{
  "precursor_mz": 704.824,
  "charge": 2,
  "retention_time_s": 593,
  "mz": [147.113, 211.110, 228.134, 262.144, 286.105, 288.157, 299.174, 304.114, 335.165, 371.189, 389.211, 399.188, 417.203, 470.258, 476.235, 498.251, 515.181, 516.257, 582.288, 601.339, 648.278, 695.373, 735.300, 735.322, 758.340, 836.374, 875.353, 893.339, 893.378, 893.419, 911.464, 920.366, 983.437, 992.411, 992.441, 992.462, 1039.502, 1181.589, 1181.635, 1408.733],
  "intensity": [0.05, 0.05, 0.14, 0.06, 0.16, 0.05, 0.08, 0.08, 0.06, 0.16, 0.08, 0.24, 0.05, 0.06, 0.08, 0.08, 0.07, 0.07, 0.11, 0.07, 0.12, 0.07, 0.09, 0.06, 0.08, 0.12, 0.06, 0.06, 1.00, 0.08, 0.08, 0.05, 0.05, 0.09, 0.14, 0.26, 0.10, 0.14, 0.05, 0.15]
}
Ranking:
#1 ESSLVGTSGDDVDK: firm, 99%
PTMs: none | Calculated monoisotopic mass: 1407.6365 Da | Intensity explained: 53% | Bonds covered: 9 of 13 | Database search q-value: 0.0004 | Source protein: Spectrin alpha chain (TASK_LOCUS8937, A0A0R3WDT2) | Location: 1427-1440 | Order not shown by the fragments: E1-S3, G9-D10, D11-V12
Fragment annotation:
m/z 893.378: y9
m/z 992.462: y10
m/z 399.188: b4-H2O
m/z 286.105: b3-H2O
m/z 836.374: y8
m/z 648.278: y6
m/z 304.114: b3
m/z 476.235: y4
m/z 498.251: b5-H2O
m/z 516.257: b5
m/z 262.144: y2
m/z 735.322: y7
m/z 147.113: y1
m/z 417.203: b4
m/z 288.157: int(SSL)

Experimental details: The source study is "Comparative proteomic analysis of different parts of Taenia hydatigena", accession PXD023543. The sample analysed here came from Taenia hydatigena. The study compares the proteomes of two parts of the larval cyst (Cysticercus tenuicollis) of the canine tapeworm Taenia hydatigena: the scolex (CS) and the cyst without the scolex (CWS). The cysts were collected from the mesentery of slaughtered sheep and profiled by label-free LC-MS/MS, with selected proteins validated by Western blotting. Proteolytic enzyme: trypsin. Data acquired on TripleTOF 5600.